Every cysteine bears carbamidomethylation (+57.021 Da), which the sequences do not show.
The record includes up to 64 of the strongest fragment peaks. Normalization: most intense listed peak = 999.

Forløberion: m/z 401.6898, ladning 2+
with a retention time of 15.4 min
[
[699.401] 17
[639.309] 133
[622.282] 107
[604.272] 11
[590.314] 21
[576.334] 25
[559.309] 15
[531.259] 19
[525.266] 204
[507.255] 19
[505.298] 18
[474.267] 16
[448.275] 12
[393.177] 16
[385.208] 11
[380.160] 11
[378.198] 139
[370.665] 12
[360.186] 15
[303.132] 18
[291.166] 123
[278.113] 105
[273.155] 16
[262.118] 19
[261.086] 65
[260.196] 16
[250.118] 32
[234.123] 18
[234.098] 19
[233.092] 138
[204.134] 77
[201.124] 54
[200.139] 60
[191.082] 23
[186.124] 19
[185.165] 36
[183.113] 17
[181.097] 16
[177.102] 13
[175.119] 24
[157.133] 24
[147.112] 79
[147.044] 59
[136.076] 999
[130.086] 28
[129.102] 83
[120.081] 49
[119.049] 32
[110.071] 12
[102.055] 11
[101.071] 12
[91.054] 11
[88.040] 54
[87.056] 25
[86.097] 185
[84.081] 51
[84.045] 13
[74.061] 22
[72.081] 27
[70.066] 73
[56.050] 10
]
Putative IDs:
* YNFSSGK	0.99
Modified residues: none
Calculated monoisotopic mass: 801.3657 Da
Mass error: -0.8 ppm
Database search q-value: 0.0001
Source protein: ATP synthase subunit gamma (NEZAVI_LOCUS5392, A0A9P0EBC3)
Residues: 169-175
Neutral mass: 801.365 Da
Order not fixed by the main ion series: none
Peak identities:
[
[699.401] 17 none
[639.309] 133 y6
[622.282] 107 y6-NH3
[604.272] 11 none
[590.314] 21 none
[576.334] 25 none
[559.309] 15 none
[531.259] 19 none
[525.266] 204 y5
[507.255] 19 y5-H2O
[505.298] 18 none
[474.267] 16 none
[448.275] 12 none
[393.177] 16 precursor-NH3 2+
[385.208] 11 none
[380.160] 11 none
[378.198] 139 y4
[370.665] 12 none
[360.186] 15 y4-H2O
[303.132] 18 none
[291.166] 123 y3
[278.113] 105 b2
[273.155] 16 y3-H2O
[262.118] 19 internal-NF
[261.086] 65 b2-NH3
[260.196] 16 none
[250.118] 32 a2
[234.123] 18 internal-NF-CO
[234.098] 19 none
[233.092] 138 none
[204.134] 77 y2
[201.124] 54 none
[200.139] 60 none
[191.082] 23 none
[186.124] 19 y2-H2O
[185.165] 36 none
[183.113] 17 none
[181.097] 16 none
[177.102] 13 none
[175.119] 24 none
[157.133] 24 none
[147.112] 79 y1
[147.044] 59 none
[136.076] 999 imm Y
[130.086] 28 y1-NH3
[129.102] 83 y1-H2O
[120.081] 49 imm F
[119.049] 32 none
[110.071] 12 none
[102.055] 11 none
[101.071] 12 none
[91.054] 11 none
[88.040] 54 none
[87.056] 25 imm N
[86.097] 185 none
[84.081] 51 imm K-NH3
[84.045] 13 none
[74.061] 22 none
[72.081] 27 none
[70.066] 73 none
[56.050] 10 none
]
Looks chimeric with: KLECPAGSTIK (3+), giving y2 260.196, y4 448.275, y5 505.298, b4 531.259, y6 576.334

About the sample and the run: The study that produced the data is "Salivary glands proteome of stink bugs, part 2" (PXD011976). In terms of species, the sample is from Nezara viridula. Conditions of this sample: material: salivary glands; sex and stage: mature female; extract: soluble protein extract, trypsin digest. Proteolytic enzyme: trypsin. Mass spectrometer used: Q Exactive Plus.